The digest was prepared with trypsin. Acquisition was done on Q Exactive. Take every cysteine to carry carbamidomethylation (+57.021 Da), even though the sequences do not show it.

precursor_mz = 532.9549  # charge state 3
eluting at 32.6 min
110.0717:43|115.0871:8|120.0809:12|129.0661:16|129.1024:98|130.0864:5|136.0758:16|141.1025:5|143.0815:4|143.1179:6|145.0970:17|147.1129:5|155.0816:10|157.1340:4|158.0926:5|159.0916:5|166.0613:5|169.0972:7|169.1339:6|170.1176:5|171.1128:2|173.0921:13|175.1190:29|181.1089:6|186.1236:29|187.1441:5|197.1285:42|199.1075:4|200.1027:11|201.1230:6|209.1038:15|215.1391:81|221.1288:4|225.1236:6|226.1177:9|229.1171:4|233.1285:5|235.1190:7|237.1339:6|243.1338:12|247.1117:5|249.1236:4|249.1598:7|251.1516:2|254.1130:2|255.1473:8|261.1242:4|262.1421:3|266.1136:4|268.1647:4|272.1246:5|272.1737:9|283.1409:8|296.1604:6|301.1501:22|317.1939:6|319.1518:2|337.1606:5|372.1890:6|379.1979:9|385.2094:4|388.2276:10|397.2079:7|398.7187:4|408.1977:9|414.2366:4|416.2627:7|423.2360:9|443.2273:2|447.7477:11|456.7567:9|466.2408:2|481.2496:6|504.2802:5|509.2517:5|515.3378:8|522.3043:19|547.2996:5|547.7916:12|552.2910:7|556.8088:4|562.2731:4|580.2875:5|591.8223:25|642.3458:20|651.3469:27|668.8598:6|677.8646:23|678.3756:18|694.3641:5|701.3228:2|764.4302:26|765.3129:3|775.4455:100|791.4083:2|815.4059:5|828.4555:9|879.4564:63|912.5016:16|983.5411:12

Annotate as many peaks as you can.
175.1190: y1 +R
317.1939: y3 +AA
416.2627: y4 +V
775.4455: y7 +PYV
388.2276: y7++
912.5016: y8 +H
456.7567: y8++
983.5411: y9 +A
591.8223: y11++ +AQ
642.3458: y12++ +T
677.8646: y13++ +A
243.1338: b2 +EI
158.0926: y1-NH3
547.7916: y10-NH3++
668.8598: y13-H2O++
225.1236: b2-H2O
296.1604: b3-H2O
397.2079: b4-H2O
215.1391: a2
337.1606: int. QAH
372.1890: int. ATAQ
408.1977: int. AQAH
110.0717: Imm-H
136.0758: Imm-Y

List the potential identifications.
{"EIATAQAHPYVVAAR": "firm, 99%"}
Apparently also in the isolation window: GKDLEVTFR, 2+, precursor 532.79. Ions: b2 186.1236, b3 301.1501, b4 414.2366, y3 423.2360, y4 522.3043, y5 651.3469, y6 764.4302, y7 879.4564